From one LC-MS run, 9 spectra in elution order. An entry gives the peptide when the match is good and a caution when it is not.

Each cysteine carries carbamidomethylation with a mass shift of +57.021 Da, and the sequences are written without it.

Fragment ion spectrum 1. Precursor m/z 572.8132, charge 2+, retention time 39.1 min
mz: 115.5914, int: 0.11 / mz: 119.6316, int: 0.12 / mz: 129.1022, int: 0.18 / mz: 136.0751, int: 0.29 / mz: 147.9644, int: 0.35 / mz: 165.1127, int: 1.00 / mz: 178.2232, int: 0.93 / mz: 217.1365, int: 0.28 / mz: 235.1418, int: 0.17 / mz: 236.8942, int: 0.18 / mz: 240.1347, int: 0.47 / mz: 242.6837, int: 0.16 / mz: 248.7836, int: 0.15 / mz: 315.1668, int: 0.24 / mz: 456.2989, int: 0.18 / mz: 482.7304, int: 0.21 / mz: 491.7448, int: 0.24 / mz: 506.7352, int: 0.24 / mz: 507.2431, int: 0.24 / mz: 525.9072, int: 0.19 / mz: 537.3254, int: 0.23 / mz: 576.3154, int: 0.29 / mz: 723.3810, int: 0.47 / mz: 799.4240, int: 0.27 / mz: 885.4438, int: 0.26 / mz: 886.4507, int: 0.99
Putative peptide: not identified

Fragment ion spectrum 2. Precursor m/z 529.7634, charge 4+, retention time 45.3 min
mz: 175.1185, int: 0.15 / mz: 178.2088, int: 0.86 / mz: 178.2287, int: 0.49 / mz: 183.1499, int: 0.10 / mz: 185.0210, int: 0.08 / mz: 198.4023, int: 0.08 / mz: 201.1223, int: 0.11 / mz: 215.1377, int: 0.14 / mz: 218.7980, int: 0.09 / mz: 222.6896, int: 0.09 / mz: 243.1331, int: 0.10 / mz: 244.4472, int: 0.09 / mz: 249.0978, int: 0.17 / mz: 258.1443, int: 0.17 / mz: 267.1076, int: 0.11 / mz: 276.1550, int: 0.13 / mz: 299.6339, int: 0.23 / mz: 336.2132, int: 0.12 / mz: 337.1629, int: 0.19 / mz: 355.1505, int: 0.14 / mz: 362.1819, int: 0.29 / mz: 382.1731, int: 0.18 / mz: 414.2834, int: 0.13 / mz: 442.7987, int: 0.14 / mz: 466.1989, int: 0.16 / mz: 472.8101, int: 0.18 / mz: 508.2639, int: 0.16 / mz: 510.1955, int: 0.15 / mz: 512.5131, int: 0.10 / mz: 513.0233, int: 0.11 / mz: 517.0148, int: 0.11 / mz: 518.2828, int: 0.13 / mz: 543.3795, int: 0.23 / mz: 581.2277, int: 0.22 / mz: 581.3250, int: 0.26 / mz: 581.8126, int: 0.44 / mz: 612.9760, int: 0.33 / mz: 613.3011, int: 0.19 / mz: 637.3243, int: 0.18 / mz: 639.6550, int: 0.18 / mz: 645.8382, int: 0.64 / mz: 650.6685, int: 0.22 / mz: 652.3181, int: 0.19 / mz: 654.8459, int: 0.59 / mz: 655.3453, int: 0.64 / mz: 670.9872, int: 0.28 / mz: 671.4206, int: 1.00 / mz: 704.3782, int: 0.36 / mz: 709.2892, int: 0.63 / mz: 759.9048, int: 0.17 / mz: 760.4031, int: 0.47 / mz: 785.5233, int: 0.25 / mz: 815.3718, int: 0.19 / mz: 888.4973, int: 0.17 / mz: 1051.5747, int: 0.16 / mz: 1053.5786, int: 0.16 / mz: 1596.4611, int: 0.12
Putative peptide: AQHEDQVEQYK[+114.0429]KELEK [55%]; alternatively AQHEDQVEQYKK[+114.0429]ELEK [40%]
Fragment ions (top candidate): 645.8382 -> y9-H2O++; 655.3453 -> y9++ isotope; 709.2892 -> b6; 654.8459 -> y9++; 581.8126 -> y8-NH3++; 704.3782 -> y10++; 581.3250 -> y8-H2O++; 581.2277 -> b5; 337.1629 -> b3; 639.6550 -> y14+++; 258.1443 -> y2-H2O; 888.4973 -> y6; 759.9048 -> y11-NH3++; 1051.5747 -> y7; 466.1989 -> b4; 510.1955 -> int. QHED; 355.1505 -> b6++; 276.1550 -> y2; 518.2828 -> y4

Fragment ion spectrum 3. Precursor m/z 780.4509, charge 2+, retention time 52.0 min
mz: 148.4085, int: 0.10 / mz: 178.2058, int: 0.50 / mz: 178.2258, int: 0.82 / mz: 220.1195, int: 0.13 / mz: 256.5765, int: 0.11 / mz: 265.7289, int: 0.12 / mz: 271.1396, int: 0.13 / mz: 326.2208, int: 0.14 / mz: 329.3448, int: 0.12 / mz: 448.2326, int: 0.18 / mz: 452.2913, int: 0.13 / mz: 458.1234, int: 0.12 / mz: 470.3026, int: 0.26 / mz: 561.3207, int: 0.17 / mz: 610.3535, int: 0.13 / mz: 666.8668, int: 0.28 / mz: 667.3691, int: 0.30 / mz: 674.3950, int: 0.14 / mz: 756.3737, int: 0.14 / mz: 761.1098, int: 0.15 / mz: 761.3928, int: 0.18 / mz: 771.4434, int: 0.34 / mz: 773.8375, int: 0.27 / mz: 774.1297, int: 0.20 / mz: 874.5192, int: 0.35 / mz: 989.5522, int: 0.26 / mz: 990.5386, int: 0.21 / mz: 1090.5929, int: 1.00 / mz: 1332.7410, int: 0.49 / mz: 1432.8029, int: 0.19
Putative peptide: KVK[+114.0429]TDTVLILCR [95%]; alternatively K[+114.0429]VKTDTVLILCR [5%]
Molecular formula: C67H122N20O20S
Mass error: +0.5 ppm
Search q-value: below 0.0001
Fragment ions (top candidate): 1090.5929 -> y9; 1332.7410 -> y10; 874.5192 -> y7; 771.4434 -> parent-H2O++; 667.3691 -> y10++ isotope; 666.8668 -> y10++; 470.3026 -> b3; 989.5522 -> y8; 448.2326 -> y3; 561.3207 -> y4; 674.3950 -> y5; 452.2913 -> b3-H2O

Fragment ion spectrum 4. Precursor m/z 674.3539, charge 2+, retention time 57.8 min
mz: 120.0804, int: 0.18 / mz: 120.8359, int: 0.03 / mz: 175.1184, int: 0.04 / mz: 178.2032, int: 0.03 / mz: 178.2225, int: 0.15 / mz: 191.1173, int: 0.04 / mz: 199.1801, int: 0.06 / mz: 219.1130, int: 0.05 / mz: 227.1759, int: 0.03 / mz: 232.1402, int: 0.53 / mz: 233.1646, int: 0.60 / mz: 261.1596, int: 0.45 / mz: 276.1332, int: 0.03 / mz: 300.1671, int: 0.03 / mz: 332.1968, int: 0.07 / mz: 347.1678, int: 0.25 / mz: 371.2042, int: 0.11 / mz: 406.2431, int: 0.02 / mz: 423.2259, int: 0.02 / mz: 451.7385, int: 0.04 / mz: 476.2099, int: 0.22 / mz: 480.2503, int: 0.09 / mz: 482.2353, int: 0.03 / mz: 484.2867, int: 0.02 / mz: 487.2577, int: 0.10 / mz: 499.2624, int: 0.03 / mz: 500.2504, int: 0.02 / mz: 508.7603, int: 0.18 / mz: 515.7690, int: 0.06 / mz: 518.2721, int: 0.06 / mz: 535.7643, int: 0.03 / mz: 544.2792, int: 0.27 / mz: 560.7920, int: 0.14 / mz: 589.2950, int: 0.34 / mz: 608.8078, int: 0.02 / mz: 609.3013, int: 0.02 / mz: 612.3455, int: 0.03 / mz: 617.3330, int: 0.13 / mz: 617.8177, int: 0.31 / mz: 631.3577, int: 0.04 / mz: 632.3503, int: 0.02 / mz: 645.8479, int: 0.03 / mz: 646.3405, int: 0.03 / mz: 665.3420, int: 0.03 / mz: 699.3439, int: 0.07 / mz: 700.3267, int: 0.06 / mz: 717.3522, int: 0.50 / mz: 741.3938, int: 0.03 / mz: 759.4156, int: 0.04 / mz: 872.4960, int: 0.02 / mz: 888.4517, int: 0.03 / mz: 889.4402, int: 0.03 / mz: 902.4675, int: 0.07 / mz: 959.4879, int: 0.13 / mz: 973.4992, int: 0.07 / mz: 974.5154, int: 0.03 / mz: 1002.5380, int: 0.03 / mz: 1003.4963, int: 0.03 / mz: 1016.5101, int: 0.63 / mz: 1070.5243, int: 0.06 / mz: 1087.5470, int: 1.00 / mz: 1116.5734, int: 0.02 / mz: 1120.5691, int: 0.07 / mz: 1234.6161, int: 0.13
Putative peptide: unassigned

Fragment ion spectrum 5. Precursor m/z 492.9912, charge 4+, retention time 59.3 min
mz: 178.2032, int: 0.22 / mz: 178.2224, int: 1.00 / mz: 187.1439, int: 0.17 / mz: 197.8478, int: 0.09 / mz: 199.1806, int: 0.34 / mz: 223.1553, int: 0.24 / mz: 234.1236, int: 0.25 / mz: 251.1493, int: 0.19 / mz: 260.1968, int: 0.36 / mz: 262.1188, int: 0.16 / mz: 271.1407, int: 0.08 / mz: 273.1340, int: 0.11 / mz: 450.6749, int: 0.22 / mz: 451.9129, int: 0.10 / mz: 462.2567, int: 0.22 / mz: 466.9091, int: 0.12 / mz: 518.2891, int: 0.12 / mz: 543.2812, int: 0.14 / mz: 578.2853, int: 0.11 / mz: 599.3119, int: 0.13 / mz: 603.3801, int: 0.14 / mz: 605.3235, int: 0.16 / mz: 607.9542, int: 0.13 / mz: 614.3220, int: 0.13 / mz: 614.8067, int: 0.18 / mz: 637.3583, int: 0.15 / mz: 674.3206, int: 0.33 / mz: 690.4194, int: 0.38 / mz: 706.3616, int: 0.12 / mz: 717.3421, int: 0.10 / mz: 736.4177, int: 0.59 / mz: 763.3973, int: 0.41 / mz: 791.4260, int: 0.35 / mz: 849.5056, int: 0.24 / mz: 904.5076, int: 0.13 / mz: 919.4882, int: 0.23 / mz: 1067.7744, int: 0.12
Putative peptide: NWRPYCGMLSK[+114.0429]SDIK [90%]
Molecular formula: C85H133N25O25S2
Mass error: +0.6 ppm
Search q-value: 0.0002
Fragment ions: 260.1968 -> y2; 791.4260 -> y6; 462.2567 -> y4; 904.5076 -> y7; 273.1340 -> a2; 717.3421 -> b5

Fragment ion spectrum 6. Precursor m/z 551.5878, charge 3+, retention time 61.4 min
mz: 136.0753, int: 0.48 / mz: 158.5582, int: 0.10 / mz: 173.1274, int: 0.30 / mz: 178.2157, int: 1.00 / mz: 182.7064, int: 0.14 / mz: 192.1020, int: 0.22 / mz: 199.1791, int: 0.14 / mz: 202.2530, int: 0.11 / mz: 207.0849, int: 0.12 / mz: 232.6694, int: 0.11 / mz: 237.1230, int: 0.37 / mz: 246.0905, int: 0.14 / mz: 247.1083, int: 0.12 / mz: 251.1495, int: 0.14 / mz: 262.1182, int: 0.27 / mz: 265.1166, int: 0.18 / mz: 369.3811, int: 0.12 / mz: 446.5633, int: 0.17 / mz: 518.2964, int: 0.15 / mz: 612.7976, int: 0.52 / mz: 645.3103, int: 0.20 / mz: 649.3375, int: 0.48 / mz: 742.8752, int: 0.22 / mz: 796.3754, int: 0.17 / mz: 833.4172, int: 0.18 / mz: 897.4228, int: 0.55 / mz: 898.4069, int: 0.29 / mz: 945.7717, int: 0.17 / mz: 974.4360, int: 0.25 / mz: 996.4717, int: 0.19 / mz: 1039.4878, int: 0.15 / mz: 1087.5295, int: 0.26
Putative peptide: YTFNMVTM[+15.9949]MK[+114.0429]EK [80%]; alternatively YTFNMVTM[+15.9949]MKEK[+114.0429] [10%]
Fragment ions (top candidate): 897.4228 -> y6; 649.3375 -> y4; 136.0753 -> imm Y; 237.1230 -> a2; 265.1166 -> b2; 796.3754 -> y5; 518.2964 -> y3; 247.1083 -> b2-H2O

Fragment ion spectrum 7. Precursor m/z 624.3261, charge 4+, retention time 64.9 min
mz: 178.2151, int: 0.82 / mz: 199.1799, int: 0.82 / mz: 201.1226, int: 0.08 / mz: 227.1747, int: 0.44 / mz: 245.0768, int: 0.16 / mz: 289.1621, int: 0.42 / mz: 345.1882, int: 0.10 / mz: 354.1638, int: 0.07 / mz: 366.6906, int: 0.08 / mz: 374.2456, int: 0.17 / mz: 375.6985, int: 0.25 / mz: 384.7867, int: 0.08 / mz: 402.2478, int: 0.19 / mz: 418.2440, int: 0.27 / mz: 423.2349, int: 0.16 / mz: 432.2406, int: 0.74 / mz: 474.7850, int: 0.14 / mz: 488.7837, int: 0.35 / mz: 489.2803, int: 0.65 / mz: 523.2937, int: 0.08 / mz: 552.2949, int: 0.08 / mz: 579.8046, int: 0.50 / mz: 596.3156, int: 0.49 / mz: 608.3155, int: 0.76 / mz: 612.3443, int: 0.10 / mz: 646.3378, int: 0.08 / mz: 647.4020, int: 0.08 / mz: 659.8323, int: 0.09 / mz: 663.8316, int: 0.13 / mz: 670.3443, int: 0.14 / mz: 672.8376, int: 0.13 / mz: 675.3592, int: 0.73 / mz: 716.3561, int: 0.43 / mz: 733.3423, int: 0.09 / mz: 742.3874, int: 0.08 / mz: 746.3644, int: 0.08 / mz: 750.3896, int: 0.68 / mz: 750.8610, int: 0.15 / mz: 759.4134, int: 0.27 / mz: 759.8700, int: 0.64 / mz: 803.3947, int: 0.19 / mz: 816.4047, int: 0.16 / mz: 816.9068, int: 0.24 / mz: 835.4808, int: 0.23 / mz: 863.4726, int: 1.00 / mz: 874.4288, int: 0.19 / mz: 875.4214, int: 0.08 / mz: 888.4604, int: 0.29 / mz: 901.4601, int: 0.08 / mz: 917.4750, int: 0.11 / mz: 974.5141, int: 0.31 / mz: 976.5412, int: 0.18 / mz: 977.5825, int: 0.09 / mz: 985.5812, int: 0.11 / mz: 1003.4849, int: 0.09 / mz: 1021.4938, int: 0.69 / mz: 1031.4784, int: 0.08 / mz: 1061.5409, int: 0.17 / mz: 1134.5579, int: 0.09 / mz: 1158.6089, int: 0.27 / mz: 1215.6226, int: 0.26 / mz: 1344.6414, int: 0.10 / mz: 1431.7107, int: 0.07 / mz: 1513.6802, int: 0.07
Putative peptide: TSRPPGPGLLSSEGPSGK[+114.0429]WSLGGR [99%]
Molecular formula: C107H172N34O35
Mass error: +1.1 ppm
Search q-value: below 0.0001
Fragment ions: 863.4726 -> b9; 199.1799 -> int. LL-CO; 608.3155 -> y11++; 432.2406 -> b9++; 675.3592 -> y6; 750.3896 -> b8; 489.2803 -> y5; 759.8700 -> y14++; 579.8046 -> y10++; 596.3156 -> b6; 227.1747 -> int. LL; 716.3561 -> y13++; 289.1621 -> y3; 488.7837 -> b10++; 974.5141 -> y8; 1158.6089 -> y10; 1215.6226 -> y11; 375.6985 -> b8++; 816.9068 -> y15++ isotope; 835.4808 -> a9; 402.2478 -> y4; 1061.5409 -> y9; 423.2349 -> b9-H2O++; 816.4047 -> y15++; 750.8610 -> y14-H2O++; 672.8376 -> y12++; 663.8316 -> y12-H2O++; 345.1882 -> b3; 659.8323 -> b14-H2O++; 901.4601 -> y17++; 366.6906 -> b8-H2O++; 523.2937 -> b11-H2O++; 201.1226 -> int. LS; 1431.7107 -> y13

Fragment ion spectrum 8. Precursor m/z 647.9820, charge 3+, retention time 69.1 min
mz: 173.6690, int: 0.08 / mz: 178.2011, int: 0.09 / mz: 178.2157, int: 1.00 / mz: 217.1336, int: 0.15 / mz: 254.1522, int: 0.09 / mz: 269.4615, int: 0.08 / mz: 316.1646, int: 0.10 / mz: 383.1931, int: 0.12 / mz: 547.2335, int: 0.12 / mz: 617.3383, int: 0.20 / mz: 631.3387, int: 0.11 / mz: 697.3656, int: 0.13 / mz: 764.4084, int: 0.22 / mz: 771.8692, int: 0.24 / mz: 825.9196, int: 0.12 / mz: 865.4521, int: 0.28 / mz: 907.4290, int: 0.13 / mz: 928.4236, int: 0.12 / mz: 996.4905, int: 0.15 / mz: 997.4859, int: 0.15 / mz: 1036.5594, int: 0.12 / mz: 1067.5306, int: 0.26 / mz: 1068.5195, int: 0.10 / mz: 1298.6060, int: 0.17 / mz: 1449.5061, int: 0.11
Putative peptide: QGLTPFACAMTFK[+114.0429]NNK [95%]
Molecular formula: C84H132N24O25S2
Mass error: +0.2 ppm
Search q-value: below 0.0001
Fragment ions: 865.4521 -> y6; 1067.5306 -> y8; 771.8692 -> y12++; 764.4084 -> y5; 617.3383 -> y4; 1298.6060 -> y10; 997.4859 -> y7 isotope; 996.4905 -> y7; 697.3656 -> b7-H2O; 907.4290 -> y15++; 547.2335 -> int. PFACA; 383.1931 -> b4-NH3; 928.4236 -> b9-H2O; 316.1646 -> int. PFA

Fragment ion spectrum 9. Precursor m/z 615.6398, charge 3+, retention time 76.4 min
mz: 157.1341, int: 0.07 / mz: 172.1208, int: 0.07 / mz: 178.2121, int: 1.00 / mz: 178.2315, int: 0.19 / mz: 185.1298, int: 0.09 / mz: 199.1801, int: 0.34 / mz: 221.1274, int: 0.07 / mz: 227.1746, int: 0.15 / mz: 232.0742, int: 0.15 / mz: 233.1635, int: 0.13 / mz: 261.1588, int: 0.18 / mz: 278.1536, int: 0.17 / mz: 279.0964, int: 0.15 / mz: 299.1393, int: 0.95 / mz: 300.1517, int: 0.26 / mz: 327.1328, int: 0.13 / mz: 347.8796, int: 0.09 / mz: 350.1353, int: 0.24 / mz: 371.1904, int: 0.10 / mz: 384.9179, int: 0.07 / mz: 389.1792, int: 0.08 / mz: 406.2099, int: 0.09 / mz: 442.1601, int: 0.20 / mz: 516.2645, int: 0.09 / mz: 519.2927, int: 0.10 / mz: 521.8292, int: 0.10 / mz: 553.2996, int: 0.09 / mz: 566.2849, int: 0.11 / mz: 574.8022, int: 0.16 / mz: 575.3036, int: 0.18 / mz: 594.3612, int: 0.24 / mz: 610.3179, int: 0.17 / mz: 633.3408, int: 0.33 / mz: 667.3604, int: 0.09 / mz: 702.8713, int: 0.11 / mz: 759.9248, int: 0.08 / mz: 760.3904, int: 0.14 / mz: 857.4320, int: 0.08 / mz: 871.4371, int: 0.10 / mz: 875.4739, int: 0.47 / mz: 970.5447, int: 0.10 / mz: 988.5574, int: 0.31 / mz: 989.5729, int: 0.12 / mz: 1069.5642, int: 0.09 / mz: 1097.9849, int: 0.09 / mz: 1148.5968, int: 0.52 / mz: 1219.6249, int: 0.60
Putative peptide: YYDAIACLK[+114.0429]NLQMK [99%]
Molecular formula: C81H129N21O24S2
Mass error: +0.8 ppm
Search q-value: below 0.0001
Fragment ions: 299.1393 -> a2; 1219.6249 -> y9; 1148.5968 -> y8; 875.4739 -> y6; 633.3408 -> y5; 988.5574 -> y7; 350.1353 -> int. YDA; 442.1601 -> b3; 575.3036 -> y8++ isotope; 278.1536 -> y2; 610.3179 -> y9++; 574.8022 -> y8++; 232.0742 -> int. AC; 279.0964 -> int. YD; 327.1328 -> b2; 566.2849 -> y8-NH3++; 519.2927 -> y4; 371.1904 -> int. DAIA; 406.2099 -> y3; 185.1298 -> int. AI; 389.1792 -> y3-NH3; 157.1341 -> int. AI-CO

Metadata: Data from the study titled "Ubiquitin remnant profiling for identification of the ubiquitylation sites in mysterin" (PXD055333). This one is from Homo sapiens. Recorded for this sample: strain: HEK293T; material: cells; genotype: mysterin RZ finger mutant (H4509A) overexpression; extract: K-ε-GG ubiquitin remnant peptide enrichment. The protease here was trypsin. Instrument: Orbitrap Fusion Lumos, HCD.